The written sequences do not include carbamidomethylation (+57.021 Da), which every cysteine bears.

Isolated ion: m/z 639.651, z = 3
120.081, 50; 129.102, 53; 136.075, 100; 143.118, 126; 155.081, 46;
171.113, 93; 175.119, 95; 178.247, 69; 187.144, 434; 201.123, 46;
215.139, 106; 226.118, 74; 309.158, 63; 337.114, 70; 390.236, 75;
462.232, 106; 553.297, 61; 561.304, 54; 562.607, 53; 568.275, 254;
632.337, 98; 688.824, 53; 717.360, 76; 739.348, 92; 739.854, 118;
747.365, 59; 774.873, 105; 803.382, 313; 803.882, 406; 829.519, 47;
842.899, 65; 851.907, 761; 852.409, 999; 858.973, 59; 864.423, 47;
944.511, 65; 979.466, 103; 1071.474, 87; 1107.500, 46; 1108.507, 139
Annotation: no assignments
Leading candidate: not identified
Precursor neutral mass: 1915.931 Da

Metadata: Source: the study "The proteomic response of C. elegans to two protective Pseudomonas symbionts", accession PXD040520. Sampled organism(s): Caenorhabditis elegans. Sample conditions: material: whole body; genotype: wild type; treatment: Escherichia coli OP50 (control); time: 12 h post L4 (young adult); medium: peptone-free medium plates. Digestion of the proteins employed trypsin. The spectra come from Orbitrap Fusion Lumos, and fragmentation was by HCD.